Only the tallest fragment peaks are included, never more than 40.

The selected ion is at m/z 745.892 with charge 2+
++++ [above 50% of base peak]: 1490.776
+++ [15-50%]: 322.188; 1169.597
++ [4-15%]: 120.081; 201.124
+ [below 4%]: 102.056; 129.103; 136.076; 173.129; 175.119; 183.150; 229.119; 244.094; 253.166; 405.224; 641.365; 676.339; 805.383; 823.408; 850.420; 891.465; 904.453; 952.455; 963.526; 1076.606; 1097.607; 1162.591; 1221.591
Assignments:
y1 175.119
y2 322.188
y7 850.420
y10 1221.591
b5 641.365
b10 1169.597
b2-NH3 253.166
p 1490.776
imm. E 102.056
imm. F 120.081
Peptide candidates:
* LRELEGWVADFR (0.90)
Modified residues: none | Chemical formula: C68H103N19O19 | Calculated monoisotopic mass: 1489.7678 Da | Matched intensity: 83% | Protein: Male fertility factor kl5 (kl-5, Q5LJN5) | Taxon: Drosophila melanogaster | Measured neutral mass: 1489.769 Da | Order not shown by the fragments: L1-R2, E3-E5, G6-D10

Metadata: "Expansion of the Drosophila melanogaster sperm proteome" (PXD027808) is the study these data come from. Species: Drosophila melanogaster. Experimental condition: strain: w1118; material: sperm from seminal vesicles; time: 7 days old; medium: cornmeal medium. The peptides come from proteins digested with trypsin. The mass spectrometer was Q Exactive.